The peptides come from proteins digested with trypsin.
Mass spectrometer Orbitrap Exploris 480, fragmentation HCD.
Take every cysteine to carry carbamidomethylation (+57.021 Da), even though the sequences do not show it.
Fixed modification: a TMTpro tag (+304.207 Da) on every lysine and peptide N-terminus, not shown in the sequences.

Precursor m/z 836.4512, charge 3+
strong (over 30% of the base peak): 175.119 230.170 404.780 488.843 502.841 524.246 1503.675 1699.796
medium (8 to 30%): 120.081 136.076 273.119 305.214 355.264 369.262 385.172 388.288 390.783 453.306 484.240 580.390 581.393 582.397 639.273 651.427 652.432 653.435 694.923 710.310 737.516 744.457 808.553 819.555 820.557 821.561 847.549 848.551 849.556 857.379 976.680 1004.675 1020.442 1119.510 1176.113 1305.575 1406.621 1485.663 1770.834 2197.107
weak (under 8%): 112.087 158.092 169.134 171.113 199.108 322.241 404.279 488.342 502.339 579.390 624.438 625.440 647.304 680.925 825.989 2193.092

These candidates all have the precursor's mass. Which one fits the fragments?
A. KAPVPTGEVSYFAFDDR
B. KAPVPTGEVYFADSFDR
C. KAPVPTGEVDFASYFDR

Option B. b and y ions that find a matching peak: 17 for A, 22 for B and 17 for C.

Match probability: 99%
Peak annotations:
112.087	Imm-R-NH3
120.081	Imm-F
136.076	Imm-Y
158.092	y1-NH3
171.113	PT-CO internal
175.119	y1
199.108	PT internal
273.119	y2-NH3
305.214	intact tag
369.262	b1 2+
385.172	PTGE internal
404.780	b2 2+
453.306	b3 2+
484.240	PTGEV internal
502.841	b4 2+
524.246	y4
639.273	y5
647.304	PTGEVY internal
694.923	b8 2+
710.310	y6
737.516	b1
744.457	b9 2+
808.553	b2
825.989	b10 2+
857.379	y7
976.680	a4
1004.675	b4
1020.442	y8
1119.510	y9
1305.575	y11
1406.621	y12
1485.663	y13-H2O
1503.675	y13
1699.796	y15
1770.834	y16